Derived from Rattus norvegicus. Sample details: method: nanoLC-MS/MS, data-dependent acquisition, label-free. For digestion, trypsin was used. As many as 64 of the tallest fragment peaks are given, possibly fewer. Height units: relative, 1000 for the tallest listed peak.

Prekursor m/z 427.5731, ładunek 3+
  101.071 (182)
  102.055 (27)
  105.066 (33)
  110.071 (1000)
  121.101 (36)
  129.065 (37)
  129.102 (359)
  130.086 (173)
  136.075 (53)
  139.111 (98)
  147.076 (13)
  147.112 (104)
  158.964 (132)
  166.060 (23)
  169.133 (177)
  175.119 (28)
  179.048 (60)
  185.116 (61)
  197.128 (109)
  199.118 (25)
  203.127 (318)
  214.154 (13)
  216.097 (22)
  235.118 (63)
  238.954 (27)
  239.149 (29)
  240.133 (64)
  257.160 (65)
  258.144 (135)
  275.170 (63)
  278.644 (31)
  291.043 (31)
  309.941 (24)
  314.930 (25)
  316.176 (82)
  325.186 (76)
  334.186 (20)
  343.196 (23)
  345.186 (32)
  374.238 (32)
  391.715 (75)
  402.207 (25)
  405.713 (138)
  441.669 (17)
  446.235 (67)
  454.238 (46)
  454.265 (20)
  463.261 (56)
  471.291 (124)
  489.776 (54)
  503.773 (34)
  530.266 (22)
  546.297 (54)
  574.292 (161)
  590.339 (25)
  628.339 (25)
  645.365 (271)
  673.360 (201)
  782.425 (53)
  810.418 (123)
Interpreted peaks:
101.071	imm Q
110.071	imm H
129.102	y1-H2O+
130.086	y1-NH3+
147.112	y1+
169.133	int. PV-CO
197.128	int. PV
235.118	int. HP
257.160	y2-H2O+
258.144	y2-NH3+
275.170	y2+
278.644	b5-H2O++
325.186	int. PVQ
334.186	int. VHP
345.186	b3+
374.238	y3+
405.713	b7++
446.235	b4+
454.238	b8++
454.265	y4-NH3+
471.291	y4+
503.773	b9++
546.297	a5+
574.292	b5+
645.365	a6+
673.360	b6+
782.425	a7+
810.418	b7+
Possible sequences:
1. RSTTQVHPVQK 99%
Modifications: none; Elemental formula: C54H93N19O17; Precursor error: -1.7 ppm; Intensity explained: 71%; Backbone bonds with an ion: 8 of 10; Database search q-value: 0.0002; Protein match: Carboxypeptidase N catalytic chain (Cpn1, Q9EQV8); Position in protein: 417-427